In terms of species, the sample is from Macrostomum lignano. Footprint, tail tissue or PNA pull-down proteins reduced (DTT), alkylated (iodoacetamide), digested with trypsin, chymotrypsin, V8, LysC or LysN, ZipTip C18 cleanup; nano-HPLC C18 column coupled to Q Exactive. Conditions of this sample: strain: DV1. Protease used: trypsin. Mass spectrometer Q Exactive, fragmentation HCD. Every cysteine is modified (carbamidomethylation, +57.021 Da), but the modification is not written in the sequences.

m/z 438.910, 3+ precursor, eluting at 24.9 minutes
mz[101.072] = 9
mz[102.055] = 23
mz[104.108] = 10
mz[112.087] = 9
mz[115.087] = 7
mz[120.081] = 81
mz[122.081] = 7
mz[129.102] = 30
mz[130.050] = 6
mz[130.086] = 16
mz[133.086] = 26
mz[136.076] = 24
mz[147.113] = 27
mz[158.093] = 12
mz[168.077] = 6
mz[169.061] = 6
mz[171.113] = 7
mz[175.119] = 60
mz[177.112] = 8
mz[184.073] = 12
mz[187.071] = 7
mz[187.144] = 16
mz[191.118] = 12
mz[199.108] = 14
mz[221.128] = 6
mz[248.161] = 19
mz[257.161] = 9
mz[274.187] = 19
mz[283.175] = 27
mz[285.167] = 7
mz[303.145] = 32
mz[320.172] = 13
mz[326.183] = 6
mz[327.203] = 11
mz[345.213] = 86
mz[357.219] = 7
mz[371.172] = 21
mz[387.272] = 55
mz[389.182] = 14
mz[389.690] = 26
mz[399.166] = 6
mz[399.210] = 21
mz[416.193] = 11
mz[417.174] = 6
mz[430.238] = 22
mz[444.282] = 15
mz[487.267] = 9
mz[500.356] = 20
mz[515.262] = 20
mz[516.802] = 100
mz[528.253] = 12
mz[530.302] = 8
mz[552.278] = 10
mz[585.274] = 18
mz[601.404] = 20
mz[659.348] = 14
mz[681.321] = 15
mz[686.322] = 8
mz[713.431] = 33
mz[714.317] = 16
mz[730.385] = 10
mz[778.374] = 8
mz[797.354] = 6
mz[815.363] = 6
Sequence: RQNEGETIIVR
Conf.: 0.99
Alternative assignments: n/a
Molecular formula: C54H95N19O19
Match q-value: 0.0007
Neutral mass: 1313.708 Da
Order taken from the database: R1-Q2
Ions assigned:
imm Q 101.072
imm E 102.055
imm R-NH3 112.087
y1-NH3 158.093
y1 175.119
y2-NH3 257.161
y2 274.187
b2 285.167
y3 387.272
b3 399.210
y4 500.356
b4 528.253
b5 585.274
y5 601.404
a6 686.322
b6 714.317
b7-H2O 797.354
b7 815.363